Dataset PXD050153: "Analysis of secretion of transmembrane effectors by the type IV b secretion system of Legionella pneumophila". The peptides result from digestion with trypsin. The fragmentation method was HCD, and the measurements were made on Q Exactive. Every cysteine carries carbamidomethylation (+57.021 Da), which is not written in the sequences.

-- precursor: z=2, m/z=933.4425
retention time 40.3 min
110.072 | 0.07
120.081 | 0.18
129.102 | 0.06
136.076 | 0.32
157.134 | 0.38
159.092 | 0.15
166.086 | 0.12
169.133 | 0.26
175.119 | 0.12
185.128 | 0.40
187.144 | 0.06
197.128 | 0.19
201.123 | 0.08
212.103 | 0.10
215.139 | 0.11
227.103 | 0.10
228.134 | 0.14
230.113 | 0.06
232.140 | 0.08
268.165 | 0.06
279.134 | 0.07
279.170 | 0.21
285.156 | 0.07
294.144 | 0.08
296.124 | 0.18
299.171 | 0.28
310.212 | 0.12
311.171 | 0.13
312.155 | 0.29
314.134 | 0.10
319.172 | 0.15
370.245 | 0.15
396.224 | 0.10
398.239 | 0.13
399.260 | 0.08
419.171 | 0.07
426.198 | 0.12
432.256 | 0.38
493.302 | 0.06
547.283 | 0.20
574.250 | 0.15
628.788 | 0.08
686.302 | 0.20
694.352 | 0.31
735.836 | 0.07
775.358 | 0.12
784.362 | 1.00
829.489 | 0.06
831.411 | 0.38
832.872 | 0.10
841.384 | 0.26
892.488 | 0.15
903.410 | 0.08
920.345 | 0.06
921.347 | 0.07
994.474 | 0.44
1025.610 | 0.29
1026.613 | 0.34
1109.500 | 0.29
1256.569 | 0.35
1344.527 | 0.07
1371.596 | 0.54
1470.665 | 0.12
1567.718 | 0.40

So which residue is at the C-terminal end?
The residue is arginine (R).

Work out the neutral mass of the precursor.
A neutral mass of 1864.870 Da follows from (m/z − 1.00728) × 2.

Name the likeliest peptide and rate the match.
ALNPVDFDYHFDLSGR
Confidence: almost certain
Close rivals: none close

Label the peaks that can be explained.
m/z 110.072: Imm-H
m/z 120.081: Imm-F
m/z 136.076: Imm-Y
m/z 157.134: a2
m/z 169.133: int(PV-CO)
m/z 175.119: y1
m/z 185.128: b2
m/z 197.128: int(PV)
m/z 201.123: int(LS)
m/z 212.103: int(NP)
m/z 228.134: int(LN)
m/z 232.140: y2
m/z 299.171: b3
m/z 311.171: int(NPV)
m/z 312.155: int(PVD)
m/z 319.172: y3
m/z 396.224: b4
m/z 426.198: int(NPVD)
m/z 432.256: y4
m/z 547.283: y5
m/z 574.250: int(PVDFD)
m/z 628.788: y10++
m/z 686.302: y11++
m/z 694.352: y6
m/z 735.836: y12++
m/z 775.358: y13-H2O++
m/z 784.362: y13++
m/z 831.411: y7
m/z 832.872: y14-NH3++
m/z 841.384: y14++
m/z 994.474: y8
m/z 1109.500: y9
m/z 1256.569: y10
m/z 1371.596: y11
m/z 1470.665: y12
m/z 1567.718: y13

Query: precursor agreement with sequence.
The theoretical value, m/z 933.4445, yields a relative error of -2.1 ppm.

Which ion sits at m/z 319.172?
Peak m/z 319.172 -> y3: the last 3 residues (SGR), charge 1+.